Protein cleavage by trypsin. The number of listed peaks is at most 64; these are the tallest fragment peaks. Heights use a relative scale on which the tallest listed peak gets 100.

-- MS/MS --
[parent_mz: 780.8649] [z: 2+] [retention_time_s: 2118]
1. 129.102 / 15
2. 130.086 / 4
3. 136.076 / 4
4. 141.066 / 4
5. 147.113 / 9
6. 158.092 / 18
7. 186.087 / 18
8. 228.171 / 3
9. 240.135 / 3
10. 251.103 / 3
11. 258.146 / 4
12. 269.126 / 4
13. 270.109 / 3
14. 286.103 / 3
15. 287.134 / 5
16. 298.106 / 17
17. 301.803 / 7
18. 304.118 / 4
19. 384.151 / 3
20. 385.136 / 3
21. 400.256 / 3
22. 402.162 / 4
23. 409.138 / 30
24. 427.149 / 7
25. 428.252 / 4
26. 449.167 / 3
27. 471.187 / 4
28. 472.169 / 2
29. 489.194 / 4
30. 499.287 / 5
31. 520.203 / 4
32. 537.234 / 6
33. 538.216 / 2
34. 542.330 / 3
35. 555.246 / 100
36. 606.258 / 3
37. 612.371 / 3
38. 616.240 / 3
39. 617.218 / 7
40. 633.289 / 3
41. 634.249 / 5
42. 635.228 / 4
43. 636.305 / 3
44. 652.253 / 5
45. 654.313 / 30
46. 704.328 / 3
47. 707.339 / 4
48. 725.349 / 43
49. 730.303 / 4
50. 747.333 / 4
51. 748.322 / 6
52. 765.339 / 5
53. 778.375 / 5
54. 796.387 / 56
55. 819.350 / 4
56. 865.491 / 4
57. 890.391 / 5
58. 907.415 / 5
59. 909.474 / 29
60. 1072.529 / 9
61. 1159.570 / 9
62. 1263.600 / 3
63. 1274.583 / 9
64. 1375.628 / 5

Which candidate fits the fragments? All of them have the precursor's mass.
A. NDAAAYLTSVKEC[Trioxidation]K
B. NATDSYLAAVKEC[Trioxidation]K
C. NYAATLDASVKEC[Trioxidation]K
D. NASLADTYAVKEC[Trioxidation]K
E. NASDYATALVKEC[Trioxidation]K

B = NATDSYLAAVKEC[Trioxidation]K. Count of matched b and y ions: 8 for A, 19 for B, 7 for C, 10 for D and 9 for E.

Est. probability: 90%
Fragment ions:
y1	147.11
y2	298.11
y3	427.15
y4	555.25
y5	654.31
y6	725.35
y7	796.39
y8	909.47
y9	1072.53
y10	1159.57
y11	1274.58
y12	1375.63
b2	186.09
b3	287.13
b4	402.16
b5	489.19
b6	652.25
b7	765.34
b9	907.42
y1-H2O	129.10
y1-NH3	130.09
y3-H2O	409.14
y4-H2O	537.23
y4-NH3	538.22
y5-H2O	636.31
y6-H2O	707.34
y7-H2O	778.38
b3-H2O	269.13
b3-NH3	270.11
b4-H2O	384.15
b4-NH3	385.14
b5-H2O	471.19
b5-NH3	472.17
b6-H2O	634.25
b6-NH3	635.23
b7-H2O	747.33
b7-NH3	748.32
b8-NH3	819.35
b9-NH3	890.39
a2	158.09
VK internal	228.17
KE-H2O internal	240.14
SY internal	251.10
KE internal	258.15
AVKE internal	428.25
immonium Y	136.08